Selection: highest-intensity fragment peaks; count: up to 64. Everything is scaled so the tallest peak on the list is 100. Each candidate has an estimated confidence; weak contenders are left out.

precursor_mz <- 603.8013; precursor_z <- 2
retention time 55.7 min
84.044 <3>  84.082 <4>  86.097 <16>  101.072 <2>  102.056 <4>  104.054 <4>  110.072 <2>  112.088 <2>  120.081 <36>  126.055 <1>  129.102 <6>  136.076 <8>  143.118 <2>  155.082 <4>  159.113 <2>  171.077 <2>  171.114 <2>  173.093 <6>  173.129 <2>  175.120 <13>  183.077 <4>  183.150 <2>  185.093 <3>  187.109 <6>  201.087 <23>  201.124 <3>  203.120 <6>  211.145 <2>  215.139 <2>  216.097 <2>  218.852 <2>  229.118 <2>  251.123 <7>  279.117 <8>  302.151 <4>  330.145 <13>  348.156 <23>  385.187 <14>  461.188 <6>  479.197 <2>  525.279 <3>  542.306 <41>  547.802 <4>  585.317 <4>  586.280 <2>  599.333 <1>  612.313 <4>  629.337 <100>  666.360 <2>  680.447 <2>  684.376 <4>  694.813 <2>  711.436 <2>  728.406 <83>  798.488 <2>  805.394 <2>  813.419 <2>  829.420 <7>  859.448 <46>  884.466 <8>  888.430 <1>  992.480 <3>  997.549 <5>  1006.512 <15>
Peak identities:
mz,ion
84.044,Imm-E-H2O
101.072,Imm-Q
102.056,a1
104.054,Imm-M
112.088,Imm-R-NH3
120.081,Imm-F
159.113,int VS-CO
173.093,a2
175.120,y1
183.077,b2-H2O
185.093,int SP
187.109,int VS
201.087,b2
251.123,int FM-CO
279.117,int FM
330.145,b3-H2O
348.156,b3
461.188,b4-H2O
479.197,b4
525.279,y5-NH3
542.306,y5
612.313,y6-NH3
629.337,y6
728.406,y7
859.448,y8
1006.512,y9
Match: EAFMVSPAQAR
Probability: 99%
Chemical formula: C52H83N15O16S
Theoretical neutral mass: 1205.5863 Da
Precursor error: +1.5 ppm
Intensity explained: 77%
Backbone bonds with an ion: 6 of 10
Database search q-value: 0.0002
Species: Homo sapiens
Observed mass: 1205.588 Da
Residues whose order the peaks leave open: E1-A2, P7-A10

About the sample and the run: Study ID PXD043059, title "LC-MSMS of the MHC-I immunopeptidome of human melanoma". The sample was obtained from Homo sapiens. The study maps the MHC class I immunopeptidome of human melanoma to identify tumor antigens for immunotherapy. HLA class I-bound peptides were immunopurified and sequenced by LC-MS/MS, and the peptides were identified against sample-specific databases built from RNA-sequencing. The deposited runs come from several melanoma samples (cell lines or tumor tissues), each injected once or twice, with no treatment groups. Recorded for this sample: extract: MHC class I immunoprecipitated peptides. No protease step here; the peptides were measured undigested. Instrument: orbitrap.